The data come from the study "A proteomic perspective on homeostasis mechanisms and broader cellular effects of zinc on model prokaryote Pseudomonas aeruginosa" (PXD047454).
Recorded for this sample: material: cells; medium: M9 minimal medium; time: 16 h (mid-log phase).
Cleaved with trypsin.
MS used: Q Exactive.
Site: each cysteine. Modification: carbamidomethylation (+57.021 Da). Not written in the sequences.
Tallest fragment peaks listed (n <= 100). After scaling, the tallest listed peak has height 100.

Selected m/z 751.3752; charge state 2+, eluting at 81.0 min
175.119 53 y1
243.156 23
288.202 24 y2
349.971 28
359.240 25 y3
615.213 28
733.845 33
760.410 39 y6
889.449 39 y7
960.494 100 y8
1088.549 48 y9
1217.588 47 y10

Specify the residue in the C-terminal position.
Arginine (R).

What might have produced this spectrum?
- VGQEQAEQCLAIR [0.99]

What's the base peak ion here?
It is y8 at m/z 960.494: the last 8 residues (AEQCLAIR), charge 1+.

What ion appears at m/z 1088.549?
The identity of the m/z 1088.549 peak is y9: the last 9 residues (QAEQCLAIR), charge 1+.

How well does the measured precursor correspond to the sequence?
The calculated m/z comes out at 751.3750, for an error of +0.2 ppm.

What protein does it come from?
Probable secretion pathway ATPase (PA5210, Q9HTY0), residues 28 to 40.